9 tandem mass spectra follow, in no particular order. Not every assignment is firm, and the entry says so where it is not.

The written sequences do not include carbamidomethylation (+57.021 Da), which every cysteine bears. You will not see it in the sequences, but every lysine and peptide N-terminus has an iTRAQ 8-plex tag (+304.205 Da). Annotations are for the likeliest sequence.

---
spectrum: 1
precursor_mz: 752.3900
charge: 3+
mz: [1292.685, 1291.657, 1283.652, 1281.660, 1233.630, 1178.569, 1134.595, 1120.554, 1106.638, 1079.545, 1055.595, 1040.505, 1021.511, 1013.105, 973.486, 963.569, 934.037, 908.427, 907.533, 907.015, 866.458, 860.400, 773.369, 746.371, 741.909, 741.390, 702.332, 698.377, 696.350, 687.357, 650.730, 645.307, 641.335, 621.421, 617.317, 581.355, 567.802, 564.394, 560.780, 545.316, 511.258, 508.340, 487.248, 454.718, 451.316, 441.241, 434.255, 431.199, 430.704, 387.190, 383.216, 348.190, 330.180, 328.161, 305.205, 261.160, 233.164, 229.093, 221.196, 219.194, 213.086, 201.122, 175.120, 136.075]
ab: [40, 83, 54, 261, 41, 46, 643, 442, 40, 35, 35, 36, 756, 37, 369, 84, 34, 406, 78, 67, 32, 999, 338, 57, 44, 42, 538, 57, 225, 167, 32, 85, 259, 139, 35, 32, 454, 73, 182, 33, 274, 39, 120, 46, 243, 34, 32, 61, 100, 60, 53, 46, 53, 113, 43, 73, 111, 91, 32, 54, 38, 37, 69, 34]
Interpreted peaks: y1 +R (175.12) | y3 +AH (383.22) | y5 +FD (645.31) | y6 +G (702.33) | y7 +A (773.37) | y7++ (387.19) | y8 +S (860.40) | y8++ (430.70) | y9 +I (973.49) | y9++ (487.25) | y10 +F (1120.55) | y10++ (560.78) | y11 +I (1233.63) | y11++ (617.32) | b1 +E (434.26) | b3 +FD (696.35) | b5 +PD (908.43) | b6 +L (1021.51) | b7 +I (1134.60) | b8 +F (1281.66) | b16++ (1040.51) | p-NH3+++ (746.37) | internal-IS (201.12) | internal-DP (213.09) | internal-IF-CO (233.16) | internal-IF (261.16) | internal-FIS-H2O (330.18) | internal-FIS (348.19)
Best match: EFDPDLIFISAGFDAHR via the M+1 peak (almost certain)
Theoretical neutral mass: 2253.1373 Da; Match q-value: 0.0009; Source protein: Histone deacetylase domain-containing protein (PTTT1_LOCUS42302, A0A8J9X7D4)

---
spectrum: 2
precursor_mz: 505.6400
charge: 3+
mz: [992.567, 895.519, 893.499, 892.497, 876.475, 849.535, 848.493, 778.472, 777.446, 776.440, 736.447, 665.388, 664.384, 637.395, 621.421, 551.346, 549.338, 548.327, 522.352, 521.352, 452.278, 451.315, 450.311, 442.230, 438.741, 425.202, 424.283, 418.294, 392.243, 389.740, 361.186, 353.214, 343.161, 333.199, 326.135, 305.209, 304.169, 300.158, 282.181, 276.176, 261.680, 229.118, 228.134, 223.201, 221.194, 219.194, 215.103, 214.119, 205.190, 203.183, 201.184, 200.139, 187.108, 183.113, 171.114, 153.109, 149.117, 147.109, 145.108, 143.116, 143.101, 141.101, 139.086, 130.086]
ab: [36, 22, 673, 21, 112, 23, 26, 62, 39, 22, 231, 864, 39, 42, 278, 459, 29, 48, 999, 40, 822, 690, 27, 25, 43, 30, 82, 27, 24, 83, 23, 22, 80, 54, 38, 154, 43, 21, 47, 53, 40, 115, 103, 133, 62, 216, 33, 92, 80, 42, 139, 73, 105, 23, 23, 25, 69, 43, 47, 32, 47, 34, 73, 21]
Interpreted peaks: y1 +K (451.32) | y2 +A (522.35) | y2++ (261.68) | y3 +V (621.42) | y4 +D (736.45) | y5 +L (849.54) | b1 +F (452.28) | b2 +V (551.35) | b3 +N (665.39) | b4 +L (778.47) | b5 +D (893.50) | b6 +V (992.57) | b5-NH3 (876.48) | a1 (424.28) | a3 (637.40) | internal-DV-CO (187.11) | internal-NL-CO (200.14) | internal-VN (214.12) | internal-DV (215.10) | internal-NL (228.13) | internal-LD (229.12) | internal-NLD (343.16) | internal-VNLD (442.23) | cleaved tag (305.21)
Best match: FVNLDVAK via the M+1 peak (almost certain)
Theoretical neutral mass: 1512.9125 Da; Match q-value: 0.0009; Source protein: NAD-dependent epimerase/dehydratase domain-containing protein (PTTT1_LOCUS6303, A0A8J9S0J9)

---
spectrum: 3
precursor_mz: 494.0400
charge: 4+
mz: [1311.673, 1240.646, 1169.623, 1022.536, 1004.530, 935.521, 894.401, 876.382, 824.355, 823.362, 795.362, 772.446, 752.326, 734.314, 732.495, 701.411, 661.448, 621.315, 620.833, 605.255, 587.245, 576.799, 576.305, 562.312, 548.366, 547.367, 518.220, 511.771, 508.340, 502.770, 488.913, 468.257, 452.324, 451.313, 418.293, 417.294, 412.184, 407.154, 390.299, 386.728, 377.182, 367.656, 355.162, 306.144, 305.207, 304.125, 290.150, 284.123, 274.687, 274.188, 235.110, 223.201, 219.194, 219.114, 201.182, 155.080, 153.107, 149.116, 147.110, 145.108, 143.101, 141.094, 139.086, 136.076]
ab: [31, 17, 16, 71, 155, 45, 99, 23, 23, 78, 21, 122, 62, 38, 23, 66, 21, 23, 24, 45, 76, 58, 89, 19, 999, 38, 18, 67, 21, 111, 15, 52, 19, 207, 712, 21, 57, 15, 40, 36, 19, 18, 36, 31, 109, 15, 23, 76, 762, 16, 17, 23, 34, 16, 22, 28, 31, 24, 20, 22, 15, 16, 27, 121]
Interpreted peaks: y1 +K (451.31) | y2 +P (548.37) | y2++ (274.69) | y3 +I (661.45) | y4 +A (732.50) | b1 +I (418.29) | b4 +PGE (701.41) | b5 +A (772.45) | b6 +Y (935.52) | b7 +S (1022.54) | b8 +F (1169.62) | b9 +A (1240.65) | b10 +A (1311.67) | b7-H2O (1004.53) | a1 (390.30) | internal-PG (155.08) | internal-PGE (284.12) | internal-FAA (290.15) | internal-SFA (306.14) | internal-SFAA (377.18) | internal-PGEAY (518.22) | internal-PGEAYS (605.26) | imm Y (136.08)
Best match: IPGEAYSFAAIPK via the M+1 peak (almost certain)
Theoretical neutral mass: 1971.1291 Da; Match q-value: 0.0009; Source protein: Protein fucoxanthin chlorophyll a/c protein (PTTT1_LOCUS15975, A0A8J9X5E0)

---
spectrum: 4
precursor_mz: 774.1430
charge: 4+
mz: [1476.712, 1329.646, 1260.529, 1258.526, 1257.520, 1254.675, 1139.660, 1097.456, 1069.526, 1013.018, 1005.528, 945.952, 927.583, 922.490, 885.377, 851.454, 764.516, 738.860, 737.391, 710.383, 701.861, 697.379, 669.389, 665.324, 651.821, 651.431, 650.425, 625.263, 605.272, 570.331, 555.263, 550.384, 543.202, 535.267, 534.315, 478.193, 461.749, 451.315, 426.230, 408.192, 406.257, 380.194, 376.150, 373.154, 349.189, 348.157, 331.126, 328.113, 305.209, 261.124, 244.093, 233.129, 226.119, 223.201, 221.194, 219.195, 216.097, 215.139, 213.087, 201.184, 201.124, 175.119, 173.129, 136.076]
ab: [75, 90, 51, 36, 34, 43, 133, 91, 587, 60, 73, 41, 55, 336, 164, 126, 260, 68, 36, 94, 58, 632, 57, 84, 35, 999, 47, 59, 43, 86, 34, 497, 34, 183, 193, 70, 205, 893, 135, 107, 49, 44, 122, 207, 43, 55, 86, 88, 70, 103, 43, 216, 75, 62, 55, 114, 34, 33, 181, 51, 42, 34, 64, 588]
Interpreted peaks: y1 +K (451.32) | y2 +V (550.38) | y3 +T (651.43) | y4 +I (764.52) | y5 +Y (927.58) | y7 +PD (1139.66) | y7++ (570.33) | y8 +D (1254.68) | b1 +T (406.26) | b2 +Q (534.32) | b3 +Y (697.38) | b5 +PG (851.45) | b6 +A (922.49) | b7 +M[+15.9949] (1069.53) | b9 +PY (1329.65) | b10 +F (1476.71) | b7-CH4SO (1005.53) | a3 (669.39) | internal-TV-CO (173.13) | internal-TV (201.12) | internal-DP (213.09) | internal-IT (215.14) | internal-SQ (216.10) | internal-PGA (226.12) | internal-YP-CO (233.13) | internal-QD (244.09) | internal-YP (261.12) | internal-DPD (328.11) | internal-SQD (331.13) | internal-PGAM[+15.9949] (373.15) | internal-PDY (376.15) | internal-PYF (408.19) | internal-FSQD (478.19) | imm Y (136.08) | cleaved tag (305.21)
Best match: TQYPGAM[+15.9949]PYFFSQDPDYITVK via the M+1 peak (highly likely); alternatively TQYPGAM[+15.9949]PYFFSQ[+0.9840]DPDYITVK (less likely)
A deamidated peptide is hard to tell from a heavier isotope of the unmodified one.
Theoretical neutral mass: 3091.5462 Da; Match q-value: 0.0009; Source protein: Uncharacterized protein (PTTT1_LOCUS47237, A0A8J9TLQ0)

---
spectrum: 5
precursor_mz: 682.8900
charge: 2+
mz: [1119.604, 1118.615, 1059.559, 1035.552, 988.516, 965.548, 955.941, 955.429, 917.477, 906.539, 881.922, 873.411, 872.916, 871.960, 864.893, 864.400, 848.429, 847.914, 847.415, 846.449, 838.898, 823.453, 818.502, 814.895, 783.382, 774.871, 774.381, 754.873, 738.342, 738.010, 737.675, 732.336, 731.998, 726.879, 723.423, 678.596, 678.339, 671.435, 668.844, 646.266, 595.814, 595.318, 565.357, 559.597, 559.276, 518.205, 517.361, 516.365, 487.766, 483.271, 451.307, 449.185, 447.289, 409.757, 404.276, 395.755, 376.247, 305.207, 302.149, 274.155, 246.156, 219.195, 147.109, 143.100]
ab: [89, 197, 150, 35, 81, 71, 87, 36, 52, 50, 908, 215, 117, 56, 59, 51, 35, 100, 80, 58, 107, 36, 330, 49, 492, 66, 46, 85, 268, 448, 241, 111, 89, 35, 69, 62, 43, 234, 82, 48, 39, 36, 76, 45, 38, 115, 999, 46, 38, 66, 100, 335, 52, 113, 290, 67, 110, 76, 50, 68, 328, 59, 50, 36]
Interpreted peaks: y2 +AR (246.16) | y8 (846.45) | y9 +A (917.48) | y10 +A (988.52) | b1 +A (376.25) | b2 +A (447.29) | b7 (906.54) | b9 +PD (1118.62)
Best match: AAAFGLAPDAR via the M+1 peak (about even)

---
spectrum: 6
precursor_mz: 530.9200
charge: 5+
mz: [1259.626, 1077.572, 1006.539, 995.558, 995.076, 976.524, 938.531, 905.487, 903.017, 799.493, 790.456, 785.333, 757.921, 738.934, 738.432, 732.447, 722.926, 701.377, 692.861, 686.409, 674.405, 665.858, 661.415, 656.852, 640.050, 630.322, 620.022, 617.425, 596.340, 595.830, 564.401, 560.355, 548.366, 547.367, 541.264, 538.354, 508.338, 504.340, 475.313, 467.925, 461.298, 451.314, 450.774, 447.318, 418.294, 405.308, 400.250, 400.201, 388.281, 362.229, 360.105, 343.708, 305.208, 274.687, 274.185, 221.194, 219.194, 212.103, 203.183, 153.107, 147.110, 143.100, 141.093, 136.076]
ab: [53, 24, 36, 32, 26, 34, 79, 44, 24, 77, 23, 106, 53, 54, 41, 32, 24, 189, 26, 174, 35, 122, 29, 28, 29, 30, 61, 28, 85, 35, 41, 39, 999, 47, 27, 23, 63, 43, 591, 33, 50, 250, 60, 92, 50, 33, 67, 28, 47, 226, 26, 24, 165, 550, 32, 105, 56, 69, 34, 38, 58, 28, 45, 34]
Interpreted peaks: y1 +K (451.31) | y2 +P (548.37) | y2++ (274.69) | b1 +G (362.23) | b2 +I (475.31) | b4 +PN (686.41) | b5 +L (799.49) | b9 (1259.63) | b11++ +IK (903.02) | b12++ +A (938.53) | b13++ +L (995.08) | a2 (447.32) | internal-PN (212.10) | internal-KA (504.34) | internal-IKA (617.43) | internal-DIK (661.42) | internal-DIKA (732.45) | internal-EDIK (790.46) | cleaved tag (305.21)
Best match: GIPNLTDEDIKALIPK via the M+1 peak (almost certain)
Theoretical neutral mass: 2648.5881 Da; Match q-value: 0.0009; Source protein: Nodulation protein E (PTTT1_LOCUS35120, A0A8J9SRF5)

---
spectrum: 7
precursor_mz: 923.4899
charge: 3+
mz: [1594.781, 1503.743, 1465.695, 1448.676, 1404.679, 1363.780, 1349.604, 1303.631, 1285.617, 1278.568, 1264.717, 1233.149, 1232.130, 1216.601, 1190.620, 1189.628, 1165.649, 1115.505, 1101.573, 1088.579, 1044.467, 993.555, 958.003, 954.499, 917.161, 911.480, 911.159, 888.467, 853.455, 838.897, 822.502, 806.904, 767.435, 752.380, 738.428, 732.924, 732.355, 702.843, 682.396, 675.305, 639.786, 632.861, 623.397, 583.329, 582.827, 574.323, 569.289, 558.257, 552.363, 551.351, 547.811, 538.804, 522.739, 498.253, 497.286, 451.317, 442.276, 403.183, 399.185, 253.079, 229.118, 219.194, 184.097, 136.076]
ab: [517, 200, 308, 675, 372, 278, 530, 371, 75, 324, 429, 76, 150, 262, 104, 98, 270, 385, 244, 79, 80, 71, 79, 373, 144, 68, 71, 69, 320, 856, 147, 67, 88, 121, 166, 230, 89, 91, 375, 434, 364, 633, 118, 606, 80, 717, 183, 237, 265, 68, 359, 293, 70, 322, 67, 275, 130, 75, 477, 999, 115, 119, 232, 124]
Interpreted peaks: y1 +K (451.32) | y2 +T (552.36) | y3 +A (623.40) | y4 +D (738.43) | y5 +D (853.46) | y6 +T (954.50) | y7 +F (1101.57) | y8 +D (1216.60) | y9 +S (1303.63) | y10 +T (1404.68) | y10++ (702.84) | y11 +V (1503.74) | y11++ (752.38) | b2 +FV (551.35) | b5 +ATV (822.50) | b7 +GN (993.56) | b9 +TA (1165.65) | b10 +V (1264.72) | b11 +V (1363.78) | y9-H2O (1285.62) | p-H2O+++ (917.16) | internal-VTSD (403.18)
Best match: FVATVGNTAVVTSDFTDDATK via the M+1 peak (almost certain)
Theoretical neutral mass: 2766.4537 Da; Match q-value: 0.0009; Source protein: ER membrane protein complex subunit 1 (PHATR_43900, B5Y4Q1)

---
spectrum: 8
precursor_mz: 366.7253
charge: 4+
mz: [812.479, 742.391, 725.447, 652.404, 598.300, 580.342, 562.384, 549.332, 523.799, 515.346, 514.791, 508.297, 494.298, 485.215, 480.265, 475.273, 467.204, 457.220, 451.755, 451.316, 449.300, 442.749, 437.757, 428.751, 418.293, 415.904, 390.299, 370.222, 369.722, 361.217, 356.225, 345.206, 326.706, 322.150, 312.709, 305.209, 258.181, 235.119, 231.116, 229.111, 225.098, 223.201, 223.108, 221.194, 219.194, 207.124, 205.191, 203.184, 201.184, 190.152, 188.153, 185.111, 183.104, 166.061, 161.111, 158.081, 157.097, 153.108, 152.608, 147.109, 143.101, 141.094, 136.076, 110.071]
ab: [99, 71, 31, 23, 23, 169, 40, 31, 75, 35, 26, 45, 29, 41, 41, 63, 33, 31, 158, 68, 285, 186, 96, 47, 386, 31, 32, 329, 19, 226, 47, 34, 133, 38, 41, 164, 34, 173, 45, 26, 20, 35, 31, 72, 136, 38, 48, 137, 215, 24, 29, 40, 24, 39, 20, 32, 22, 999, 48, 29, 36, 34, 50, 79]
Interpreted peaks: none
Best match: no reliable match

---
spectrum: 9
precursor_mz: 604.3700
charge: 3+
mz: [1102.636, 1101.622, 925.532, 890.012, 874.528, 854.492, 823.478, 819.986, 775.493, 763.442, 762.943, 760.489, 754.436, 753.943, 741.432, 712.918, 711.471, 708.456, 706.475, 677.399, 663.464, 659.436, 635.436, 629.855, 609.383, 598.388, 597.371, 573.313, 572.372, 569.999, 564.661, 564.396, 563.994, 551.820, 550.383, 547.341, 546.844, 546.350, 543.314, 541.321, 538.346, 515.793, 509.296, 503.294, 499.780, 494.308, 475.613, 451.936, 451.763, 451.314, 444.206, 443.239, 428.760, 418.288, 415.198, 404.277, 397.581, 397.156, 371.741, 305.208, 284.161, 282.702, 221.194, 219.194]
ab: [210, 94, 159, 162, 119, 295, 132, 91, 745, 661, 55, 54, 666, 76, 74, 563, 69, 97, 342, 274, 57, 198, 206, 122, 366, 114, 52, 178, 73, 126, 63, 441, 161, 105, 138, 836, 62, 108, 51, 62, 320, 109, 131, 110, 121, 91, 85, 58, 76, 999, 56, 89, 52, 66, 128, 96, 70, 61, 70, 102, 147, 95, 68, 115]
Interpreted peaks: y1 +K (451.31) | y2 +S (538.35) | y3 +A (609.38) | y4 +V (708.46) | y5 +D (823.48) | b1 +V (404.28) | b3 +AA (546.35) | b4 +I (659.44) | b5 +T (760.49) | b6 +N (874.53) | b8 +LD (1102.64) | internal-TNLD (444.21)
Best match: VAAITNLDVASK via the M+1 peak (almost certain)
Theoretical neutral mass: 1809.0821 Da; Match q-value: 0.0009; Source protein: H15 domain-containing protein (PHATRDRAFT_50493, B7GE97)

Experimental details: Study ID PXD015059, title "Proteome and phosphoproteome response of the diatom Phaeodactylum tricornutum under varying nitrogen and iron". Organism(s): Phaeodactylum tricornutum. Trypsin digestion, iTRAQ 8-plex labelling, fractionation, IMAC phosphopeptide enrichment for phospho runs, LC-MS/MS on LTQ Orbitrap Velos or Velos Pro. Digested with trypsin. Instrument: LTQ Orbitrap Velos.